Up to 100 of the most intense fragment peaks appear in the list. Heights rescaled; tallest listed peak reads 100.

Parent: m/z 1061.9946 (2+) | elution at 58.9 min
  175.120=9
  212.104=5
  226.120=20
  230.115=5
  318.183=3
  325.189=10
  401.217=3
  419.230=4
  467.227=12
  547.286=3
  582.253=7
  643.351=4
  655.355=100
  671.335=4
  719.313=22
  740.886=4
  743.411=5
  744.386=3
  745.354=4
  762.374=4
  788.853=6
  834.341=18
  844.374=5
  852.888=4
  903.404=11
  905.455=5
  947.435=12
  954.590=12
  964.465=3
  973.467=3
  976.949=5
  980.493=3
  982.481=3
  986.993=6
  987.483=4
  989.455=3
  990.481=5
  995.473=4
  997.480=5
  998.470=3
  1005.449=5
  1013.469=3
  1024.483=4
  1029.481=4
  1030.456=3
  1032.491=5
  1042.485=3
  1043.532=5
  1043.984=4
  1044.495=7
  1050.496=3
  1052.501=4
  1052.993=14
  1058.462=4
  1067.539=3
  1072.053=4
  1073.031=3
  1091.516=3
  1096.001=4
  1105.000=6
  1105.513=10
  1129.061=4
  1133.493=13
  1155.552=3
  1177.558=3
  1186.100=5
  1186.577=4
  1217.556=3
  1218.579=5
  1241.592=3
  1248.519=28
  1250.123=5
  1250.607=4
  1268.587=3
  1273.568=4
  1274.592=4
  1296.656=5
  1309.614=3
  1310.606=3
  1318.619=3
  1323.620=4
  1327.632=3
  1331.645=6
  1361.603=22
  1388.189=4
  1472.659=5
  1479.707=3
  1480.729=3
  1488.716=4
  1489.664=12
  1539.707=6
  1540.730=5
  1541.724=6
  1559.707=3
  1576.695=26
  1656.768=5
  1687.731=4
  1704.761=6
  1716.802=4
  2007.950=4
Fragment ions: 1248.519: y9, 1576.695: y12, 719.313: y5, 1361.603: y10, 834.341: y6, 1052.993: parent-H2O^2+, 1133.493: y8, 467.227: y3, 1489.664: y11, 947.435: y7, 903.404: y14^2+, 175.120: y1, 582.253: y4, 788.853: y12^2+, 1704.761: y13, 1541.724: b13, 212.104: TQ-H2O internal, 1005.449: y16^2+, 976.949: y15^2+, 230.115: TQ internal, 844.374: y13-NH3^2+, 1656.768: b14, 990.481: b9, 762.374: b7, 852.888: y13^2+, 419.230: b4, 1687.731: y13-NH3, 745.354: b7-NH3, 401.217: b4-H2O, 318.183: b3, 547.286: b5, 973.467: b9-NH3
Sequences that fit:
#1 LGFTQSQIDE[+57.0215]IDHDYER - 90%
Mods: carbamidomethylation on E10
Explained intensity: 42%
Backbone bonds with an ion: 15 of 16
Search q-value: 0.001
From protein: Receptor-interacting serine/threonine-protein kinase 1 (RIPK1, Q13546)
Position in protein: 605-621
Order taken from the database: Y15-E16

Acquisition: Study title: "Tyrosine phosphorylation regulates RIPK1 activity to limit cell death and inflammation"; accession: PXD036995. The sample comes from Homo sapiens. The sample: strain: HEK293T; material: cells; genotype: overexpression of Flag-tagged human RIPK1; treatment: anti-Flag pull-down of Flag-RIPK1; extract: anti-Flag immunoprecipitate, in-gel tryptic digest. enzyme=trypsin. MS/MS on Orbitrap Fusion, fragmentation by HCD.